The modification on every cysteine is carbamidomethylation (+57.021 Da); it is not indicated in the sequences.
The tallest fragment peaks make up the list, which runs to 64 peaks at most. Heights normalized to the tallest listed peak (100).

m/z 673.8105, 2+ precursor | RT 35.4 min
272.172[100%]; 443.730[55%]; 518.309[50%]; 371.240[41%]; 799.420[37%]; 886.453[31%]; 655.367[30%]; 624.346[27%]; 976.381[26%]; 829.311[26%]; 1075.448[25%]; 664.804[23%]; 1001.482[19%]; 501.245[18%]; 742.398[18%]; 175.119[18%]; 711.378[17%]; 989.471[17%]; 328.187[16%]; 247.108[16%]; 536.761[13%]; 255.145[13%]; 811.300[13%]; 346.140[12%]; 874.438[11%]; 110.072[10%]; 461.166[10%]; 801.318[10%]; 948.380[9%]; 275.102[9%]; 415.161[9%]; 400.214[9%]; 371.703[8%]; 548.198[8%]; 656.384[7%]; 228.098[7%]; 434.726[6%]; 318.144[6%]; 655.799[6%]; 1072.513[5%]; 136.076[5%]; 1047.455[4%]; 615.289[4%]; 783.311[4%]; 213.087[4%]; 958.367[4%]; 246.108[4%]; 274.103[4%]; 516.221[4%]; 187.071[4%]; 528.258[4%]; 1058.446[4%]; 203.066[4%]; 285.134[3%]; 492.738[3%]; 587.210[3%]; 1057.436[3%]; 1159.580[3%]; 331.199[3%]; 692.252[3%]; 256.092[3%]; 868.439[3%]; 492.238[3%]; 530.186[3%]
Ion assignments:
Imm-H	110.072
Imm-Y	136.076
y1	175.119
internal AD	187.071
internal DS	203.066
a2	247.108
y2-NH3	255.145
internal ADS-H2O	256.092
y2	272.172
internal ADS	274.103
b2	275.102
internal HF	285.134
a3	318.144
b3	346.140
y3	371.240
y6++	371.703
y7++	400.214
b8++	415.161
y8-H2O++	434.726
y8++	443.730
b4	461.166
y9-H2O++	492.238
y9++	501.245
y4	518.309
b5-H2O	530.186
y10++	536.761
b5	548.198
b6-H2O	587.210
y5	655.367
parent-H2O++	664.804
b7	692.252
y6	742.398
y7	799.420
a8	801.318
b8-H2O	811.300
b8	829.311
y8-H2O	868.439
y8	886.453
a9	948.380
b9-H2O	958.367
b9	976.381
y9	1001.482
a10	1047.455
b10-H2O	1057.436
b10-H2O isotope	1058.446
y10	1072.513
b10	1075.448
Call: (-17.03)-QYADSGSHFVPR, probability 0.99
Precursor mass error: +1.0 ppm
Matched intensity: 84%
Protein's organism: Homo sapiens
Residues the ladder does not order: Q1-Y2
Probably co-isolated: STGLDYSPPSAPR, charge 2, m/z 674.33; its peaks: b3 246.108, y6 624.346, y7 711.378, y8 874.438, y9 989.471, y11 1159.580

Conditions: Source species: Homo sapiens. Fragmentation: HCD.